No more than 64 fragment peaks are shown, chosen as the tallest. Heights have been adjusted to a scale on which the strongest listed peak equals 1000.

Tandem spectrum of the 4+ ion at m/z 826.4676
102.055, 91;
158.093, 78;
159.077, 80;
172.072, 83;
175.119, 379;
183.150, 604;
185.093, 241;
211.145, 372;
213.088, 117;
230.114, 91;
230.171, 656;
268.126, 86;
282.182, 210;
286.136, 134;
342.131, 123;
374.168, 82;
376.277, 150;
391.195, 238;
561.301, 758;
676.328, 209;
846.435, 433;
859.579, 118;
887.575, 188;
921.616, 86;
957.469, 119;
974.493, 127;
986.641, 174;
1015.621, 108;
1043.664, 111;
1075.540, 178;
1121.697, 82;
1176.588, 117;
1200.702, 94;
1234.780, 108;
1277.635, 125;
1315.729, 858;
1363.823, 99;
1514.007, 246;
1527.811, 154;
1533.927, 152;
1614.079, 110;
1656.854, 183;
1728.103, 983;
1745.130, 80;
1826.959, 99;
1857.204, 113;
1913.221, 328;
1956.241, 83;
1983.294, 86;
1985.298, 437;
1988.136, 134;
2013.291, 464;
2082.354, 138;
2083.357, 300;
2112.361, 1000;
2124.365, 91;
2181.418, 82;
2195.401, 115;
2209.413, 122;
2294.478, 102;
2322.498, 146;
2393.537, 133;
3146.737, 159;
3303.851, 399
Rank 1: [TMT6plex]-AVK[TMT6plex]EEGQDPDEIGIELEATSK[TMT6plex]K[TMT6plex], 99%
Explained intensity: 21%
Bonds covered: 12 of 21
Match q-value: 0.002
From protein: Scaffold attachment factor B2 (SAFB2, Q14151)
Position in protein: 63-84
Species: Homo sapiens
Neutral mass: 3301.841 Da
Assignments:
- 1315.729: b8
- 230.171: tag ion
- 1656.854: b11
- 1527.811: b10
- 1533.927: y10
- 376.277: y1
- 1988.136: y14
- 1234.780: y7
- 1015.621: b5
- 1363.823: y8
- 1826.959: b13
- 1200.702: b7
- 102.055: immonium E
- 921.616: y4
- 1121.697: y6

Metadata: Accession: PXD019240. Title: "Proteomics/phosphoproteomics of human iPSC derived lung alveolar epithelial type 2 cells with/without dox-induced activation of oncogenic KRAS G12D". Species sampled: Homo sapiens. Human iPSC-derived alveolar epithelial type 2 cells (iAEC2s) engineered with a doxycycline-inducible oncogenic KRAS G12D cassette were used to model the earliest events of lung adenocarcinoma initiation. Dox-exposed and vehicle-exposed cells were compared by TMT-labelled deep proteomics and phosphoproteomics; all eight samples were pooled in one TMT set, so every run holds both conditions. Experimental condition: strain: iPSC line with NKX2-1 GFP and SFTPC tdTomato reporters; material: iPSC-derived alveolar epithelial type 2 cells; genotype: doxycycline-inducible KRAS G12D in AAVS1; extract: whole proteome; tmt mix: doxycycline vs vehicle. Peptides were produced with trypsin as the protease. MS/MS acquired on Q Exactive HF-X. The software merged each recognised isotope cluster into one peak at charge 1.